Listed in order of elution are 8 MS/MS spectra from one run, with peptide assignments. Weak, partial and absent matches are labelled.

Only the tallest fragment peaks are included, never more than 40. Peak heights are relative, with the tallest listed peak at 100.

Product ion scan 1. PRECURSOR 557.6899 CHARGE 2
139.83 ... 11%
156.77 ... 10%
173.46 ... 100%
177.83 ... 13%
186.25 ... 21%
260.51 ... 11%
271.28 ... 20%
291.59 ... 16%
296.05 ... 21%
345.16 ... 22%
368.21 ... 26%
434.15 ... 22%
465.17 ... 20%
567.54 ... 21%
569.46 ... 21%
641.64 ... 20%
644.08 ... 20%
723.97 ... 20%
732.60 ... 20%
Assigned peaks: none
First choice: none found

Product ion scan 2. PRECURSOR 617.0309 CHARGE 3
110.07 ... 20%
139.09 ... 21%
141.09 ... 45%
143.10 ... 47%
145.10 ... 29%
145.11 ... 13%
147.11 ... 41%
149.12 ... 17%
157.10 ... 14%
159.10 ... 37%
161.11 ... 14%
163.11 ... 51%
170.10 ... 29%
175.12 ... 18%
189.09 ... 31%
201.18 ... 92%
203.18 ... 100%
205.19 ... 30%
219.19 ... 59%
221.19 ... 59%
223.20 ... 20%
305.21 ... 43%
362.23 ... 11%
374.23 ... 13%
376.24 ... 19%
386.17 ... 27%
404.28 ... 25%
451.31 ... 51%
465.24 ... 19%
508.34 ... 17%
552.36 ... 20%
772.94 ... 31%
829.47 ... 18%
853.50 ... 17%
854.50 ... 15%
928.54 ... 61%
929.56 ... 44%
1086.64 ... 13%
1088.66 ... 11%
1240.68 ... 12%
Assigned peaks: y1 at 451.31, b1 at 465.24, y2 at 552.36
First choice: [iTRAQ8plex]-C[Carbamidomethyl]ASLEK[iTRAQ8plex]TK[iTRAQ8plex]
Confidence in the match: very low

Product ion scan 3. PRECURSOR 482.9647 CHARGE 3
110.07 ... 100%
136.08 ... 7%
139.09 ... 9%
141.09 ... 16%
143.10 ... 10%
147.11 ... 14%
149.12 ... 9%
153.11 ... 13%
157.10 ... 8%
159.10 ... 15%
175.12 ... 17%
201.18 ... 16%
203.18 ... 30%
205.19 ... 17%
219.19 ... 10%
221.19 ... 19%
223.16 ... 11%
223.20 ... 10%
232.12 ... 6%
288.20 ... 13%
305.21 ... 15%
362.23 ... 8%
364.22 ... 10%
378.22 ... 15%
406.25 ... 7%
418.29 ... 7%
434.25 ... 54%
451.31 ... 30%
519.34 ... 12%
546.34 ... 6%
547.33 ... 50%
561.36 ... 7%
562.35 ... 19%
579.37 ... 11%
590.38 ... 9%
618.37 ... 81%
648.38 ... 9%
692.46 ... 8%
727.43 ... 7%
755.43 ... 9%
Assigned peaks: immonium H at 110.07, cleaved tag at 305.21, b4++ at 378.22, a1 at 406.25, b1 at 434.25, y1 at 451.31, a2 at 519.34, b2 at 547.33, y2-H2O at 561.36, y2-NH3 at 562.35, y2 at 579.37, a3 at 590.38, b3 at 618.37, y3 at 692.46, a4 at 727.43, b4 at 755.43
First choice: [iTRAQ8plex]-ELAHIQK[iTRAQ8plex]
Confidence in the match: high

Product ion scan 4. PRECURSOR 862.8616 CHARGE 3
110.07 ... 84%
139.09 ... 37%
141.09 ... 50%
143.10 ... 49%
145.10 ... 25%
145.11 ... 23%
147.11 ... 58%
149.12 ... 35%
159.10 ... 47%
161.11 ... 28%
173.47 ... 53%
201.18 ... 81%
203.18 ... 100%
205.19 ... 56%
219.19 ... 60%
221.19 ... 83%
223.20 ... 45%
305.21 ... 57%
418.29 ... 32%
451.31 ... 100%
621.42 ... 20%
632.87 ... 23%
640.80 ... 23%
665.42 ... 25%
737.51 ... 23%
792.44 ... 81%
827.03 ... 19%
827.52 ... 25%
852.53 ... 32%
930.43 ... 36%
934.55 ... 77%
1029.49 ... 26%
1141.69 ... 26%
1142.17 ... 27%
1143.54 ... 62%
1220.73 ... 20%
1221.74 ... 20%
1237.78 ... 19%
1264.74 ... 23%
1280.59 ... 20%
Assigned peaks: y1 at 451.31, y3 at 621.42, b1 at 737.51, b7++ at 827.03, b2 at 852.53, y6 at 934.55, b6 at 1220.73, b6 13C at 1221.74
First choice: [iTRAQ8plex]-K[iTRAQ8plex]DGTPLK[iTRAQ8plex]PSEGIK[iTRAQ8plex]
Confidence in the match: medium

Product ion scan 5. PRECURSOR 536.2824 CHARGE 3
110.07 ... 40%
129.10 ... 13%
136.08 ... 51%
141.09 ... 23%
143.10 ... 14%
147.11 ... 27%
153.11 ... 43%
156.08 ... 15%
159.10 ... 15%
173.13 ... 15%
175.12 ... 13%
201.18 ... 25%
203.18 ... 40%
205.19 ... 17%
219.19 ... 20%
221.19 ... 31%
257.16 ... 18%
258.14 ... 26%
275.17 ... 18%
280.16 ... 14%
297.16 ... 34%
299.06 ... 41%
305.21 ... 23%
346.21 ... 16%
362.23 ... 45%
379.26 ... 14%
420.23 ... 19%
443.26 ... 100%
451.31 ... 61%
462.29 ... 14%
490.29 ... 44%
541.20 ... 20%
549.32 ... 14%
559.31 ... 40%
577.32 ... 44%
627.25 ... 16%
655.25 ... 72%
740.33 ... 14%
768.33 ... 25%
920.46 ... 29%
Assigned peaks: none
First choice: not identified

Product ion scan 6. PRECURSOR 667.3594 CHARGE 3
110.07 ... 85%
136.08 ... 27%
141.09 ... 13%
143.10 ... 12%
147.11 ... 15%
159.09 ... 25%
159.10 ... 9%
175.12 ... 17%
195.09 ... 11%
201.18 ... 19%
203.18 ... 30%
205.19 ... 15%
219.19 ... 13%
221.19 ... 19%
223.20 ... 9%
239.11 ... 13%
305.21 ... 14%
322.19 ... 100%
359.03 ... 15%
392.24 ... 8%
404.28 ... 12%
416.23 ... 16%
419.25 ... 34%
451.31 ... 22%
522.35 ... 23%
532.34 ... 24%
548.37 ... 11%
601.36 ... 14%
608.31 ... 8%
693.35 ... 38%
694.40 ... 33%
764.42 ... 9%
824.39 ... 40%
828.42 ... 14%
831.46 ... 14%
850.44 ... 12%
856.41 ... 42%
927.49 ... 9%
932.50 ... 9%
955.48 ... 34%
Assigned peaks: none
First choice: unassigned

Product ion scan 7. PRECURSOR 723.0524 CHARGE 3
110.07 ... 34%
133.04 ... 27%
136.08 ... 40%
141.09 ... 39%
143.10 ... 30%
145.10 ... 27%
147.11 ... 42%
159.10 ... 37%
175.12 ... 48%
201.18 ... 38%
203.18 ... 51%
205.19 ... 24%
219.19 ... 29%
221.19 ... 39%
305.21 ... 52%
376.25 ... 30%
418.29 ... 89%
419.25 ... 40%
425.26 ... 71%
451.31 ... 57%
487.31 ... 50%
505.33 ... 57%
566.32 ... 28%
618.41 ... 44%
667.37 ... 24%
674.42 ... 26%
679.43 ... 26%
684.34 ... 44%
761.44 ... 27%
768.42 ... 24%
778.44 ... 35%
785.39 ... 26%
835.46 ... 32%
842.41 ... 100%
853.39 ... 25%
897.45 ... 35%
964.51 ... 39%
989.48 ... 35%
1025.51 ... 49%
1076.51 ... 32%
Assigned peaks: immonium Y at 136.08, y1 at 451.31, y3 at 679.43, b6-H2O at 853.39
First choice: [iTRAQ8plex]-YDGGSSINNYIVEK[iTRAQ8plex]
Confidence in the match: low

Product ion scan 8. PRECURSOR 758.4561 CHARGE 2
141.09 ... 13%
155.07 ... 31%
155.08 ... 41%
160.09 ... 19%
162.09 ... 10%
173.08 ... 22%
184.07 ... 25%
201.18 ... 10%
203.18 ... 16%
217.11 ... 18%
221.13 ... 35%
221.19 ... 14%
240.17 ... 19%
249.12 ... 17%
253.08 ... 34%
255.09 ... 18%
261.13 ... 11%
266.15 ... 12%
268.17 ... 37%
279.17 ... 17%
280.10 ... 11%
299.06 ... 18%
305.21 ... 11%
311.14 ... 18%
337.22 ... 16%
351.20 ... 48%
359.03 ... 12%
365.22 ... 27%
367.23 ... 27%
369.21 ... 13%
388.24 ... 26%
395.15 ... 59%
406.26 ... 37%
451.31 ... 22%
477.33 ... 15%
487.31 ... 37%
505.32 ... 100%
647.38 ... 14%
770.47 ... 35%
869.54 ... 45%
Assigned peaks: none
First choice: no reliable match

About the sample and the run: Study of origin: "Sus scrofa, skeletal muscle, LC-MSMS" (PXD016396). The biological source of the sample is Sus scrofa domesticus. Recorded for this sample: run type: fraction series; strain: Duroc x Landrace x Large White crossbred; material: longissimus dorsi skeletal muscle; multiplexed diets: control (1.31% lysine), lysine deficiency (0.83% lysine), lysine rescue, pooled reference; fraction: 12. Peptides were produced with trypsin as the protease. For these measurements the instrument was Orbitrap Fusion and fragmentation was done by HCD.